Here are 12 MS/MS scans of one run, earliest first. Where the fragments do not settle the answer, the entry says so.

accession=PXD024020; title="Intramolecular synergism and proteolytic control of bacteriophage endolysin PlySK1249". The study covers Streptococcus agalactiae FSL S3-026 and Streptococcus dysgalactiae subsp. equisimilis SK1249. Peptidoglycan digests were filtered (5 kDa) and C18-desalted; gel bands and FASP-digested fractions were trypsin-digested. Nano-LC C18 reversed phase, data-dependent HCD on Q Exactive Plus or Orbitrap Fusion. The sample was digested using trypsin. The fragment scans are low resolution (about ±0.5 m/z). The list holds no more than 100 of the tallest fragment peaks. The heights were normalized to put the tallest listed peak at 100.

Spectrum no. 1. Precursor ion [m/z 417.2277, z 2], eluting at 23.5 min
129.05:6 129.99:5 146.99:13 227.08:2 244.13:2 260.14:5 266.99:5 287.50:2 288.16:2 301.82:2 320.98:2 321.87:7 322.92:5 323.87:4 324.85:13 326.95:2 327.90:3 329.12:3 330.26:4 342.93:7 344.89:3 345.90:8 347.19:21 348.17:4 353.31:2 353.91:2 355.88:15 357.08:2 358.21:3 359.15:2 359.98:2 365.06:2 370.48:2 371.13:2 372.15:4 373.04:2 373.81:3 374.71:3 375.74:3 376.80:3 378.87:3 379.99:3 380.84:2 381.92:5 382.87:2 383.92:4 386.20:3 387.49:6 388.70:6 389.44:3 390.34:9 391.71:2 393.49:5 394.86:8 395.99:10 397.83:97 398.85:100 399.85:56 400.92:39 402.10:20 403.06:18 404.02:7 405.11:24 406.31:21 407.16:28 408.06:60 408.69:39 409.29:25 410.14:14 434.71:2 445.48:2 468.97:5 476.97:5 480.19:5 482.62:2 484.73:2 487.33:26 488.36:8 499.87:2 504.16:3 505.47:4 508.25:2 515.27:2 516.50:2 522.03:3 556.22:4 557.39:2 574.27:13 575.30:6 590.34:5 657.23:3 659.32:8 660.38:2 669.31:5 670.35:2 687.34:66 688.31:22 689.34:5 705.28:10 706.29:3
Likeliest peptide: no reliable match

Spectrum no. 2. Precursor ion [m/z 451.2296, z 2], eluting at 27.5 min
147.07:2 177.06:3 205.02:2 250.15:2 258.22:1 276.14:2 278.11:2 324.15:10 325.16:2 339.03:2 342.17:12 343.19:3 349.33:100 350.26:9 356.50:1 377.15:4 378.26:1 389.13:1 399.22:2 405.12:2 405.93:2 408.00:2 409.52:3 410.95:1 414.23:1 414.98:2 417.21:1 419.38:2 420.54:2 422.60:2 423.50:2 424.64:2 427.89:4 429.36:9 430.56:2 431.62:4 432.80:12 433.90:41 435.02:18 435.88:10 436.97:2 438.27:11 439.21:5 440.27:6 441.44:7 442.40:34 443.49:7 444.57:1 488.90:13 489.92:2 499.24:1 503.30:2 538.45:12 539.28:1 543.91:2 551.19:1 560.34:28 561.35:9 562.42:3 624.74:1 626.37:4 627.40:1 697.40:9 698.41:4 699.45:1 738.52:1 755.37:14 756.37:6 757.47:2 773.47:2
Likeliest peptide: GFHGNIEK
Certainty: near certain, 98%
Formula: C40H60N12O12
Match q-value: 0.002
Assigned peaks:
  147.07 y1+
  560.34 y5+
  697.40 y6+
  349.33 y6++
  342.17 b3+
  626.37 b6+
  755.37 b7+
  324.15 b3-H2O+
  177.06 a2+
  442.40 p-H2O++
  561.35 y5+ isotope
  627.40 b6+ isotope
  698.41 y6+ isotope
  756.37 b7+ isotope

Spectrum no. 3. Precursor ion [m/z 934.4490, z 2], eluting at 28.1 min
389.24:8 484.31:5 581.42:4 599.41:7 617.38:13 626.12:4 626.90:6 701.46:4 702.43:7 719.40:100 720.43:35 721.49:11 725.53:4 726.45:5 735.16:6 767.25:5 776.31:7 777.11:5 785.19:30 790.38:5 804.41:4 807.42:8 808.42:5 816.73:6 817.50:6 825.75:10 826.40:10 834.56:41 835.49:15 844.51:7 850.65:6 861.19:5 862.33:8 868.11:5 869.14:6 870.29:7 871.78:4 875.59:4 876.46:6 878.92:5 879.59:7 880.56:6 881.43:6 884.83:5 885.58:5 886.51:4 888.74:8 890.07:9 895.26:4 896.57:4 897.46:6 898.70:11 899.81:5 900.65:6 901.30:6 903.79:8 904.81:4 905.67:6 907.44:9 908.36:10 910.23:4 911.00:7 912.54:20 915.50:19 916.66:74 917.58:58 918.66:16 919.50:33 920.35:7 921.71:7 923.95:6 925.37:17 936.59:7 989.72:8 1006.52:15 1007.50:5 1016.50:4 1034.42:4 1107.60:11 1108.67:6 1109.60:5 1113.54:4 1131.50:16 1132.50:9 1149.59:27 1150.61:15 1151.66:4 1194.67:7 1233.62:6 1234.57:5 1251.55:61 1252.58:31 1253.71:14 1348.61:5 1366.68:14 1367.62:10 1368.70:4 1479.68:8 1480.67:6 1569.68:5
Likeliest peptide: unknown

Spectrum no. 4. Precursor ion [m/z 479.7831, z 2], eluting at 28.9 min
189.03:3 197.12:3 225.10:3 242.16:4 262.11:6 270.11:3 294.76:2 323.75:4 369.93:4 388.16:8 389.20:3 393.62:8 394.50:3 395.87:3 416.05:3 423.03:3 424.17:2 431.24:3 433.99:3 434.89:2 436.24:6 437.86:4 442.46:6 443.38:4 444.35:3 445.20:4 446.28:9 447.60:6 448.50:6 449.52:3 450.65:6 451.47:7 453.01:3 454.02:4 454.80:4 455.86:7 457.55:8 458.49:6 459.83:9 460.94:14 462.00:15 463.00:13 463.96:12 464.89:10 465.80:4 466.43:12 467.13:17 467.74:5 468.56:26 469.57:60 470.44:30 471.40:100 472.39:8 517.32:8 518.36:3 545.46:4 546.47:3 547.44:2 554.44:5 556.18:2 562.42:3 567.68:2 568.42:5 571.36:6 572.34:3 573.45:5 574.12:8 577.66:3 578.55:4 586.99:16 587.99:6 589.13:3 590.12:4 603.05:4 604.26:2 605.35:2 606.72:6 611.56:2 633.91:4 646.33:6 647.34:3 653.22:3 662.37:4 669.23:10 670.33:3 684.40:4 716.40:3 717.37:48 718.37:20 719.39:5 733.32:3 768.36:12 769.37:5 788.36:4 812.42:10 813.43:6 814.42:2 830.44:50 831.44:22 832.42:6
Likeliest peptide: KIAEELQK
Certainty: very likely, 90%
Formula: C42H75N11O14
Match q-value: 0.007
Assigned peaks:
  388.16 y3+
  517.32 y4+
  646.33 y5+
  717.37 y6+
  830.44 y7+
  242.16 b2+
  571.36 b5+
  684.40 b6+
  812.42 b7+
  225.10 b2-NH3+
  389.20 y3+ isotope
  518.36 y4+ isotope
  647.34 y5+ isotope
  718.37 y6+ isotope
  831.44 y7+ isotope

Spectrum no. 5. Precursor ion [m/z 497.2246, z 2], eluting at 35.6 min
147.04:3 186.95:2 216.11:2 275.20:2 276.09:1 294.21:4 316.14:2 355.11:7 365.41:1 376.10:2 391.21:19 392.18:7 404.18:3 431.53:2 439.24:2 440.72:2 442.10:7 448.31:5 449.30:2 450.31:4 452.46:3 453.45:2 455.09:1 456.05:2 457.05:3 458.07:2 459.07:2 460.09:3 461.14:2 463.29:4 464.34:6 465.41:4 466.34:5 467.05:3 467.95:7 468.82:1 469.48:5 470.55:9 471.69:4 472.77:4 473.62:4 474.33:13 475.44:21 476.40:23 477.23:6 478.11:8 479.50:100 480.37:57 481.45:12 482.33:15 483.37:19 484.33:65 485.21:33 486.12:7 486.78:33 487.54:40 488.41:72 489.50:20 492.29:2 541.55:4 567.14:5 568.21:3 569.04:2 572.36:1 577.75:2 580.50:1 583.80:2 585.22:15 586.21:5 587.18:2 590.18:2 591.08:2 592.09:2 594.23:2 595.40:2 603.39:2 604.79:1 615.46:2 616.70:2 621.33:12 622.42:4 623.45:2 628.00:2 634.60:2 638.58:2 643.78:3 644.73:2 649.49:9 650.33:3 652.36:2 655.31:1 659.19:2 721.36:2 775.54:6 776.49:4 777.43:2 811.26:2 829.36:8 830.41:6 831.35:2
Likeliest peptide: EGGEETPFK
Certainty: likely, 75%
Also possible: none of these - long shot, 25%
Assigned peaks:
  147.04 y1+
  294.21 y2+
  391.21 y3+
  621.33 y5+
  186.95 b2+
  355.11 b4-H2O+
  585.22 b6-H2O+
  829.36 b8-H2O+
  474.33 y4-H2O+ or a5+
  488.41 p-H2O++
  392.18 y3+ isotope
  586.21 b6-H2O+ isotope
  622.42 y5+ isotope

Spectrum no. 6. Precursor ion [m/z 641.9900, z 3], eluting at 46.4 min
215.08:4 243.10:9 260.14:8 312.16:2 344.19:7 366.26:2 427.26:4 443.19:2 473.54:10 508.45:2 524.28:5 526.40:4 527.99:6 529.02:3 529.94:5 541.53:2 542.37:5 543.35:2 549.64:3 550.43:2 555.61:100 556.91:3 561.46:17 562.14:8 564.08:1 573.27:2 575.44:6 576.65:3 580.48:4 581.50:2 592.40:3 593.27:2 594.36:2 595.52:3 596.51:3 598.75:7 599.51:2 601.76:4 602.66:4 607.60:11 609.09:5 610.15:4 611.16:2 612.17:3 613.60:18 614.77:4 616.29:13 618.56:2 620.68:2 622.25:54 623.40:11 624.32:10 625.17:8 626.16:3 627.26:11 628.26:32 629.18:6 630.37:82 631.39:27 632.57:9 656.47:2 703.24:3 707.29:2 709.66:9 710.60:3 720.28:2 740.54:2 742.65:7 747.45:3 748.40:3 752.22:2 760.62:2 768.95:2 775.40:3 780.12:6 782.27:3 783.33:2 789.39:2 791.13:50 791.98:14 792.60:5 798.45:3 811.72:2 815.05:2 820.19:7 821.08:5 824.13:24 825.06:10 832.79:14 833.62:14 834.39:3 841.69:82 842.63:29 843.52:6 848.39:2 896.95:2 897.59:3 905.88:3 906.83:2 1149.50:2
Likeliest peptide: unidentified

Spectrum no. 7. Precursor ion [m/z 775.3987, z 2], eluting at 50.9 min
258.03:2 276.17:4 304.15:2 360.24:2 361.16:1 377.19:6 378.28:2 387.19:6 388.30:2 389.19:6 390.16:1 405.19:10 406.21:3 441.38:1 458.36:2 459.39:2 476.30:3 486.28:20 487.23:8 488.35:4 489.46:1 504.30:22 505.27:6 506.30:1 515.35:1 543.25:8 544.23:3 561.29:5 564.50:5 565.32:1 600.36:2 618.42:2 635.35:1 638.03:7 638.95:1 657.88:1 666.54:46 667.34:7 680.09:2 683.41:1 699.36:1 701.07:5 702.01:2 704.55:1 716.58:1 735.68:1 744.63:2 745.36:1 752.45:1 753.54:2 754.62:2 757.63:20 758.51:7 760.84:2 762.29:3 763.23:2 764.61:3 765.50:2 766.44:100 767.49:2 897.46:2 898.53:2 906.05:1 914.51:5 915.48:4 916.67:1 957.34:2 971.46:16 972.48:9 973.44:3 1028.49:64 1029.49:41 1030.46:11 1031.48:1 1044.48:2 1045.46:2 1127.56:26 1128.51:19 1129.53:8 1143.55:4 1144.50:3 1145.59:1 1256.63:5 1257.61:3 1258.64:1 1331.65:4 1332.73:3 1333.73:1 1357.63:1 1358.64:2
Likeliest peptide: no confident match

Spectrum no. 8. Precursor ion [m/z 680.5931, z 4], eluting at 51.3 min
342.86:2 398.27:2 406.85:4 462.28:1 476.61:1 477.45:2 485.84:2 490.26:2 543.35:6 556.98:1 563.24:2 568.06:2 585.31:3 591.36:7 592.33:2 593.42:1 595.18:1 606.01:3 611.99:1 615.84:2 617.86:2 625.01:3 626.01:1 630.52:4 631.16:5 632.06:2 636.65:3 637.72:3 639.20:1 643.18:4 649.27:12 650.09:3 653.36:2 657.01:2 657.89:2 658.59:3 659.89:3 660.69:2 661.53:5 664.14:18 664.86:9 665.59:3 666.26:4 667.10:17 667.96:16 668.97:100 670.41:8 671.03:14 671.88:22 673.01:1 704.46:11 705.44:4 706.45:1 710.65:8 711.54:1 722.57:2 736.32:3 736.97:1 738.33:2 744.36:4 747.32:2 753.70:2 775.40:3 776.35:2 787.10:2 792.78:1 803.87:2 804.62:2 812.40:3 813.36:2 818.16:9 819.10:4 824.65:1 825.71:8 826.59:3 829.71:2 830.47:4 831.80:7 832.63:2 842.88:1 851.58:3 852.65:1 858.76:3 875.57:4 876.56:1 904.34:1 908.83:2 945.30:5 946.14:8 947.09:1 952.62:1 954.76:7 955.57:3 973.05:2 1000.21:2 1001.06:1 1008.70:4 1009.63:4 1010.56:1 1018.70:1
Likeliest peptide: unknown

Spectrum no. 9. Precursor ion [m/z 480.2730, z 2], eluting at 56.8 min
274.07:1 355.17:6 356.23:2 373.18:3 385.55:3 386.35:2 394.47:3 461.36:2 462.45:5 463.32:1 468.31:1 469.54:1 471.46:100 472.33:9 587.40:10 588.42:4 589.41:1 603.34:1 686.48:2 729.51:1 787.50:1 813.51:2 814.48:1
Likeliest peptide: GDTVLDVLK
Certainty: likely, 80%
Also possible: none of these - long shot, 20%
Assigned peaks:
  587.40 y5+
  394.47 y7++
  373.18 b4+
  355.17 b4-H2O+
  471.46 p-H2O++
  356.23 b4-H2O+ isotope
  588.42 y5+ isotope

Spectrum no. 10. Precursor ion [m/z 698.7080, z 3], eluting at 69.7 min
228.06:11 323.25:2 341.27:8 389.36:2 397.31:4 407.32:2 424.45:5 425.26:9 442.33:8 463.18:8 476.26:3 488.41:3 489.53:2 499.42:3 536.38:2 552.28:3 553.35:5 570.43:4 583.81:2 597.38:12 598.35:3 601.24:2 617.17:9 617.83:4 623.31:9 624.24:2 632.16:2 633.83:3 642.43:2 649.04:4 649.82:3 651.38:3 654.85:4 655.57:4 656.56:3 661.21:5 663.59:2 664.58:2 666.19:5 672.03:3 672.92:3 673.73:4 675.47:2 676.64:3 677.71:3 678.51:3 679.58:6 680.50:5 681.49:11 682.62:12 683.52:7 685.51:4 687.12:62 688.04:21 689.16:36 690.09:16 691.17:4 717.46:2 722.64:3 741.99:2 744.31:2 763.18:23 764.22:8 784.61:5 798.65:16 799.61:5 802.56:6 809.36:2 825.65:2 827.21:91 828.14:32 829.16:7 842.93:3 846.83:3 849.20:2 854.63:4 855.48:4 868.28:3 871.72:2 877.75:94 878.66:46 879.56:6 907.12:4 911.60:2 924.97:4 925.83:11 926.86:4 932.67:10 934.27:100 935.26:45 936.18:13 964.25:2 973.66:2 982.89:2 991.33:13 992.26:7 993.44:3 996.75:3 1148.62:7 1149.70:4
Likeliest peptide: INLTGAFNMTQSVLKPMTK
Certainty: very likely, 95%
Formula: C92H156N24O27S2
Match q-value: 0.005
Assigned peaks:
  476.26 y4+
  763.18 y13++
  798.65 y14++
  827.21 y15++
  877.75 y16++
  934.27 y17++
  991.33 y18++
  228.06 b2+
  341.27 b3+
  442.33 b4+
  499.42 b5+
  570.43 b6+
  617.17 y17-H2O+++
  425.26 b4-NH3+
  623.31 y17+++ or y11-H2O++
  689.16 b13++ or y12++

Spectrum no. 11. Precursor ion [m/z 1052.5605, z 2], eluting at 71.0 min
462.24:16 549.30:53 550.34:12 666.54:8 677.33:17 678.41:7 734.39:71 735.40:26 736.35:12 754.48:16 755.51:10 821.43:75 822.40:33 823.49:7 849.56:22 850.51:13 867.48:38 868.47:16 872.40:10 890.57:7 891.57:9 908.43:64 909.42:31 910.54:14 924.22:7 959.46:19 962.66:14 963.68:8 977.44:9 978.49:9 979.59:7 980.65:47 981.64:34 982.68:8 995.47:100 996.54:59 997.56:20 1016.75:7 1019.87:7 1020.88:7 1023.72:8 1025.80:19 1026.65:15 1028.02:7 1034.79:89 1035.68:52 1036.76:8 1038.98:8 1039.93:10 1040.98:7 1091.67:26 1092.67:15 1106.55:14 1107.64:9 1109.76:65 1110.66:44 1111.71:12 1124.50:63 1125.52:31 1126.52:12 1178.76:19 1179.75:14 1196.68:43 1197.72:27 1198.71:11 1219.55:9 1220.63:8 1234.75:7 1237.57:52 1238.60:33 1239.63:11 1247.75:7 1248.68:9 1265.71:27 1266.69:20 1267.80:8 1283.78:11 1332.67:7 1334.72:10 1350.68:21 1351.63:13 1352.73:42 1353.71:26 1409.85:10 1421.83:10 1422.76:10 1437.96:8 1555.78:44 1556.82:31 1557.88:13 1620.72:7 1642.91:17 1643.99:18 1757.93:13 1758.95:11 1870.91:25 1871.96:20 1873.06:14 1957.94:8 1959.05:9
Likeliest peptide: not identified

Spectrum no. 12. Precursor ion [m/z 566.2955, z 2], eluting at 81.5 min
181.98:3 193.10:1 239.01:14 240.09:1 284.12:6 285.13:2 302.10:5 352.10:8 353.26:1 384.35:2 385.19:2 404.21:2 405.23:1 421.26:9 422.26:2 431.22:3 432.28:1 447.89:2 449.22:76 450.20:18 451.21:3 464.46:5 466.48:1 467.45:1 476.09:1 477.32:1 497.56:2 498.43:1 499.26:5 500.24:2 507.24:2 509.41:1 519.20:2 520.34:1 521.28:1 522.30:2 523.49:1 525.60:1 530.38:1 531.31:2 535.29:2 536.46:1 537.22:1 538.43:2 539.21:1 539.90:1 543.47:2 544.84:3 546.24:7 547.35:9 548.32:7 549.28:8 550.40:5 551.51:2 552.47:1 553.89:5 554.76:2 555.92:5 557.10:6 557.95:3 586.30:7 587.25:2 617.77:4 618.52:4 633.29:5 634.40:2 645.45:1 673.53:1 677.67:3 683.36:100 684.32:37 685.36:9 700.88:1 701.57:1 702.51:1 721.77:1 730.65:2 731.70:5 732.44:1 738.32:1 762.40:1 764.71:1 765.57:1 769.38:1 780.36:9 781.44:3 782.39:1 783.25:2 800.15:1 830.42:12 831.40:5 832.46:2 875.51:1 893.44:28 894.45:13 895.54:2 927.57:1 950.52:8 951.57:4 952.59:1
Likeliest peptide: not identified